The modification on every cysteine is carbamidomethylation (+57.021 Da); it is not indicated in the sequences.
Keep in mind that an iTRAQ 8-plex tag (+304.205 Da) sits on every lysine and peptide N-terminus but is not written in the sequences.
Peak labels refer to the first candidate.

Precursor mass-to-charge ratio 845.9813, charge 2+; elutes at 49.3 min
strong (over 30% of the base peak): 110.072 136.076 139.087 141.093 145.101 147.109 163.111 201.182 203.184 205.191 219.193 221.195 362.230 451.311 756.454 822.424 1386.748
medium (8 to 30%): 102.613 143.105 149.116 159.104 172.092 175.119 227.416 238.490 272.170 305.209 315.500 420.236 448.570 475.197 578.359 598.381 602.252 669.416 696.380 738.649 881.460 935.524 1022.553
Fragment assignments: y(1) at 451.311; y(2) at 598.381; y(3) at 669.416; y(4) at 756.454; b(1) at 362.230; b(5) at 822.424; b(6) at 935.524; b(7) at 1022.553; a(3) at 578.359; cleaved tag at 305.209
Hits:
* GPFSEISAFK | secure
Molecular formula: C65[13C]14H123N17[15N]2O21; Protein: Host cell factor C1 (HCFC1, A0A452DLE3); Residues: 1849-1858; Taxon: Capra hircus

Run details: Derived from Capra hircus. Experimental condition: strain: Anhui white goat; material: ovary; itraq mix: prepubertal and pubertal ovaries. Enzyme: trypsin. MS used: Q Exactive HF.